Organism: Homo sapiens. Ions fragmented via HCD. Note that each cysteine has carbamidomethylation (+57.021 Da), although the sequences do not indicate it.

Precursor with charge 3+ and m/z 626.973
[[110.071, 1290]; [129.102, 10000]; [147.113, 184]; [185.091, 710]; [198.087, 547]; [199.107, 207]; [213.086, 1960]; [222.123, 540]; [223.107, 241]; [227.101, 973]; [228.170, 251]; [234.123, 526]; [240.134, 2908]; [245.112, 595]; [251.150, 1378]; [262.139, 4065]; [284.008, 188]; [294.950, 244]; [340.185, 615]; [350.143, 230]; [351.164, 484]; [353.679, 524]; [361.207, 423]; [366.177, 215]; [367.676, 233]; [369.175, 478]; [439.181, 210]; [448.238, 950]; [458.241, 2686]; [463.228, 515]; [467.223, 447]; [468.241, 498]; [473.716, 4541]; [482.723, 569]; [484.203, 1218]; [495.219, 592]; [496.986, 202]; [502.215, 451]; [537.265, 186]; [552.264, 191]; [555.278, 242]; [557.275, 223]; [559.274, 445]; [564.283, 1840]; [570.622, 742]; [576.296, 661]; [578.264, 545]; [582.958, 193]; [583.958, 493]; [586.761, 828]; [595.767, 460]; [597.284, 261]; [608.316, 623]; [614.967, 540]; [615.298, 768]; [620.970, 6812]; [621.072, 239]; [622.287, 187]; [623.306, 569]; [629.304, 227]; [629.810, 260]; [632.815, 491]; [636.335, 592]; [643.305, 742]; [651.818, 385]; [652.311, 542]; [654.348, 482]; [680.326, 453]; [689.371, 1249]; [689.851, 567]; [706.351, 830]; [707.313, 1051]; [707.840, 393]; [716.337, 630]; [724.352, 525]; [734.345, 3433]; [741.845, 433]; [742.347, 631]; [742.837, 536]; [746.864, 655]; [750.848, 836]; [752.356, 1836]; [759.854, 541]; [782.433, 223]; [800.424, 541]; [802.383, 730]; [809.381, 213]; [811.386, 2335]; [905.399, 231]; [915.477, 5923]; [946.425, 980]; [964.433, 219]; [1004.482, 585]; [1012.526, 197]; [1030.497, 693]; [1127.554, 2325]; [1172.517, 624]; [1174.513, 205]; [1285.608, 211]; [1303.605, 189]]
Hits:
1. EKEDLHPDPEIQSVKD 0.99
Theoretical neutral mass: 1877.9007 Da; Matched intensity: 71%; Cleavages seen: 13 of 15; From protein: Neural cell adhesion molecule L1-like protein (CHL1, O00533); Protein positions: 1115-1130; Taxon: Homo sapiens; Neutral mass: 1877.897 Da
Peaks accounted for: 262.139 = y2+, 361.207 = y3+, 448.238 = y4+, 576.296 = y5+, 689.371 = y6+, 915.477 = y8+, 458.241 = y8++, 1030.497 = y9+, 1127.554 = y10+, 564.283 = y10++, 632.815 = y11++, 746.864 = y13++, 811.386 = y14++, 583.958 = y15+++, 502.215 = b4+, 615.298 = b5+, 752.356 = b6+, 964.433 = b8+, 482.723 = b8++, 595.767 = b10++, 1303.605 = b11+, 652.311 = b11++, 716.337 = b12++, 759.854 = b13++, 809.381 = b14++, 245.112 = y2-NH3+, 559.274 = y5-NH3+, 555.278 = y10-H2O++, 802.383 = y14-H2O++, 240.134 = b2-H2O+, 369.175 = b3-H2O+, 185.091 = b3-H2O++, 484.203 = b4-H2O+, 597.284 = b5-H2O+, 734.345 = b6-H2O+, 367.676 = b6-H2O++, 946.425 = b8-H2O+, 473.716 = b8-H2O++, 1172.517 = b10-H2O+, 586.761 = b10-H2O++, 1285.608 = b11-H2O+, 643.305 = b11-H2O++, 750.848 = b13-H2O++, 620.970 = precursor-H2O+++, 199.107 = internal PE-CO, 213.086 = internal PD, 227.101 = internal PE, 228.170 = internal VK, 251.150 = internal LH, 340.185 = internal PEI, 350.143 = internal HPD, 366.177 = internal DLH, 439.181 = internal PDPE, 463.228 = internal DLHP, 468.241 = internal PEIQ, 495.219 = internal EDLH, 552.264 = internal PDPEI, 680.326 = internal PDPEIQ, 110.071 = imm(H)